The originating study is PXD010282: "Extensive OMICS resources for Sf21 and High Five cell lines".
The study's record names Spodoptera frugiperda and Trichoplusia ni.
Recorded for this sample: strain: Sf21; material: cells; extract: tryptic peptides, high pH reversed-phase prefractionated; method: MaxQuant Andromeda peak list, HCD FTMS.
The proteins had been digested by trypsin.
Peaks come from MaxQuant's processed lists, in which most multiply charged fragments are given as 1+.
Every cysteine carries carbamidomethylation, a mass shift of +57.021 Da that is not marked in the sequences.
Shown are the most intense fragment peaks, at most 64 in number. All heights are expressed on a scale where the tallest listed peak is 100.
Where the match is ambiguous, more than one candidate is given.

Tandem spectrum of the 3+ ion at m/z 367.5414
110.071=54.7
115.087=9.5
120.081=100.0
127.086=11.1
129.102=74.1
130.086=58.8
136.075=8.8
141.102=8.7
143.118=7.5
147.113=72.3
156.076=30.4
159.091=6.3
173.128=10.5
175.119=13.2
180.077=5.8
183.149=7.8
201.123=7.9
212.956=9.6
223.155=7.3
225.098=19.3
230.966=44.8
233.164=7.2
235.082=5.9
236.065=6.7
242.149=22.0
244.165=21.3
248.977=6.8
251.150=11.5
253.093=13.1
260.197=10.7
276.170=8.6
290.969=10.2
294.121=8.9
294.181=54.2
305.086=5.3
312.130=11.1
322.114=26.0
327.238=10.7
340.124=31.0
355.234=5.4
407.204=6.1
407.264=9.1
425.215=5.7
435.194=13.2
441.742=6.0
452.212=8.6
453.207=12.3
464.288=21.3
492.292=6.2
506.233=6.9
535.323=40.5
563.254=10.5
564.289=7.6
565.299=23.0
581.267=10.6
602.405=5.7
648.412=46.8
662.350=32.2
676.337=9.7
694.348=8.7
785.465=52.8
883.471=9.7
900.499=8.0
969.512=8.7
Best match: LSN[Deamidated]HLAGLFK
Probability: 0.98
Alternatives: n/a
Modified residues: deamidation on N3 | Elemental formula: C51H81N13O14 | Mass error: -0.2 ppm | Cleavages seen: 8 of 9 | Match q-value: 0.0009 | Order not shown by the fragments: L1-S2
Fragment annotation:
* 147.113 = y1
* 294.181 = y2
* 407.264 = y3
* 464.288 = y4
* 535.323 = y5
* 648.412 = y6
* 785.465 = y7
* 900.499 = y8
* 201.123 = b2
* 453.207 = b4
* 694.348 = b7
* 129.102 = y1-H2O
* 130.086 = y1-NH3
* 276.170 = y2-H2O
* 883.471 = y8-NH3
* 969.512 = y9-H2O
* 435.194 = b4-H2O
* 676.337 = b7-H2O
* 173.128 = a2
* 425.215 = a4
* 223.155 = int HL-CO
* 225.098 = int N[Deamidated]H-CO
* 242.149 = int LAG
* 251.150 = int HL
* 253.093 = int N[Deamidated]H
* 322.114 = int SN[Deamidated]H-H2O
* 340.124 = int SN[Deamidated]H
* 355.234 = int LAGL
* 110.071 = imm. H
* 120.081 = imm. F